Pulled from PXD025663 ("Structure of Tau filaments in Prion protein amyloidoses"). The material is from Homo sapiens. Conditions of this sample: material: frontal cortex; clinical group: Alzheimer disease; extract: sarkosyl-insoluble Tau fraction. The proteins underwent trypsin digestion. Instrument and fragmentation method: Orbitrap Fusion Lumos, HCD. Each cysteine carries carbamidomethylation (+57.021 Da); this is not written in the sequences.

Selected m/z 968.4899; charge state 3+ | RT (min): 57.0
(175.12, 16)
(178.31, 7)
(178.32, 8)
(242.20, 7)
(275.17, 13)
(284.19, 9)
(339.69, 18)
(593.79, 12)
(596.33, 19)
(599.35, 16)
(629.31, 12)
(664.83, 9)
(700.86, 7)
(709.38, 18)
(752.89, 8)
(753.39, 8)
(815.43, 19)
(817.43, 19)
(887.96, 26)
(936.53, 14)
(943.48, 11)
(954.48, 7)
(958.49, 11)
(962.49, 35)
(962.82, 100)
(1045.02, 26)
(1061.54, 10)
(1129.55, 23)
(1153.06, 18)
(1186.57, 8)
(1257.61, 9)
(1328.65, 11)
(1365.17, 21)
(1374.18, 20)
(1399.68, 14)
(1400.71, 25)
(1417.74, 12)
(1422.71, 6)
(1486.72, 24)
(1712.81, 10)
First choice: RLSLESEGAGEGAAASPELSALEEAFRR (0.99)
Modified residues: none; Formula: C122H199N37O45; Share of listed intensity explained: 88%; Species: Homo sapiens; Measured neutral mass: 2902.448 Da; Order taken from the database: L2-E5, S6-E7, G8-A9, G10-E11, P17-E18, L19-E23, A25-R27
Peak assignments:
mz,ion
175.12,y1
275.17,y4(2+)
339.69,y5(2+)
596.33,y10(2+)
1417.74,y12
709.38,y12(2+)
752.89,y13(2+)
887.96,y17(2+)
1045.02,y21(2+)
1153.06,y23(2+)
1374.18,y27(2+)
599.35,b5
815.43,b7
943.48,b9
1129.55,b11
1186.57,b12
593.79,b12(2+)
1257.61,b13
629.31,b13(2+)
1328.65,b14
664.83,b14(2+)
1399.68,b15
1486.72,b16
1712.81,b18
1365.17,b27(2+)
1061.54,y9-NH3
1400.71,y12-NH3
700.86,y12-NH3(2+)
242.20,a2
962.49,prec-H2O(3+)
962.82,prec-NH3(3+)
753.39,y13(2+) M+1